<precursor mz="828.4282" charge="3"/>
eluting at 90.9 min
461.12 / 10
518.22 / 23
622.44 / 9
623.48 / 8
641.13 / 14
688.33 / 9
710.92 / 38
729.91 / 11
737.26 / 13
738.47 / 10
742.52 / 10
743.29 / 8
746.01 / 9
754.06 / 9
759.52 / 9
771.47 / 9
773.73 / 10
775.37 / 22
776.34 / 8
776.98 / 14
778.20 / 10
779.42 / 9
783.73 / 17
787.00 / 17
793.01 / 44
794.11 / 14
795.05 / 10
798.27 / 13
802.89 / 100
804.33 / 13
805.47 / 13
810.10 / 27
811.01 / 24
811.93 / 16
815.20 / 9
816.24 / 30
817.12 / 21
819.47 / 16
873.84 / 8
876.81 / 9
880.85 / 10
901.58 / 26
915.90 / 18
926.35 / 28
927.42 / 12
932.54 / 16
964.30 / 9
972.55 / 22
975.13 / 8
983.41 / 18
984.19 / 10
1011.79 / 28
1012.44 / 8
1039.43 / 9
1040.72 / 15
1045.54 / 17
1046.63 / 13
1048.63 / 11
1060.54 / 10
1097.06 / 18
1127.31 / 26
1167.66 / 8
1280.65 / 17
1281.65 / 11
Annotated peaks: 461.12 y5; 518.22 y6 +G; 688.33 y8 +GI; 932.54 y10 +ED; 1045.54 y11 +I; 926.35 b8; 1039.43 b9 +I; 1167.66 b11 +GA; 1280.65 b12 +I; 641.13 b12^2+; 983.41 b19^2+; 1040.72 b21^2+ +GG; 1097.06 b22^2+ +L; 710.92 b14-H2O^2+; 927.42 b8 13C; 1046.63 y11 13C; 1281.65 b12 13C
Peptide: LVGYNTDYIGAISAIEDGIGGLGSK
Match probability: 90%
Alternative assignments: none
Molecular formula: C110H175N27O38
Error: +1.5 ppm
Share of listed intensity explained: 27%
Bonds covered: 11 of 24
Measured neutral mass: 2482.263 Da
Stretches of unproven order: L1-Y8, G10-A11, S13-A14, E16-D17, G18-I19, G23-K25

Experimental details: Digestion was done with trypsin. Ions fragmented via CID. Fragment masses are of low resolution, good to about 0.5 m/z.